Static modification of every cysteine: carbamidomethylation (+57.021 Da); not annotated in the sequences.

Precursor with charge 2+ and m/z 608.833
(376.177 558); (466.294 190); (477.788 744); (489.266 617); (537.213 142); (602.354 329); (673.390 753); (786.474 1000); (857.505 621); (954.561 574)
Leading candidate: DFPALAILGN[Deamidated]GK (confidence 0.95)
Chemical formula: C56H89N13O17
Theoretical neutral mass: 1215.6499 Da
Bonds covered: 7 of 11
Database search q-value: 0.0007
Precursor neutral mass: 1215.651 Da
Peak labels: 376.177 y(4) | 477.788 y(10)++ | 489.266 y(5) | 602.354 y(6) | 673.390 y(7) | 786.474 y(8) | 857.505 y(9) | 954.561 y(10)

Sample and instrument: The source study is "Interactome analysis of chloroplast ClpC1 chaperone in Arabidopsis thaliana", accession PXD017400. organism=Arabidopsis thaliana. Strep-Tactin XT affinity purification, SDS-PAGE, 6 gel slices per lane, in-gel trypsin digestion, nanoLC C18 100 min gradient, Q Exactive data-dependent MS/MS. The sample: material: rosette leaf, StrepTactin affinity eluate. Cleaved with trypsin. Acquisition instrument: Q Exactive.